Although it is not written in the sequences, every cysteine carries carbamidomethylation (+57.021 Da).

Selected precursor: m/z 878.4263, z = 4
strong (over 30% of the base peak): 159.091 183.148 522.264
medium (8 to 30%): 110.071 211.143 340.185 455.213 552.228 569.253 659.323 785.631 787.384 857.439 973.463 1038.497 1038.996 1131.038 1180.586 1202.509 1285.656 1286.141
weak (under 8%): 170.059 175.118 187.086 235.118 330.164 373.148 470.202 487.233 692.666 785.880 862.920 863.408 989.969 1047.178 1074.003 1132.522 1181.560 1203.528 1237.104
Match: GEWPLEDNPLVNAPHVQAELVNDWQHPYSR
Match probability: 90%
PTMs: none; Molecular formula: C158H228N44O48; Mass error: +0.2 ppm; Backbone bonds with an ion: 15 of 29; Measured neutral mass: 3509.676 Da
Fragment ions: 110.071 [immonium H], 159.091 [immonium W], 175.118 [y1], 183.148 [int(PL-28)], 211.143 [int(PL)], 235.118 [int(PH)], 330.164 [y5^2], 340.185 [int(PLE)], 373.148 [b3], 455.213 [int(PLED)], 470.202 [b4], 487.233 [y7^2], 522.264 [y4], 569.253 [int(PLEDN)], 659.323 [y5], 692.666 [y17^3], 787.384 [y6], 857.439 [y22^3], 862.920 [y14-18^2], 863.408 [y14-17^2], 973.463 [y7], 989.969 [y16^2], 1038.497 [y17^2], 1038.996 [y17^2 M+1], 1074.003 [y18^2], 1131.038 [y19^2], 1180.586 [y20^2], 1202.509 [y9], 1237.104 [y21^2], 1285.656 [y22^2]

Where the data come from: Digestion was done with trypsin. Instrument of acquisition: Q Exactive HF-X.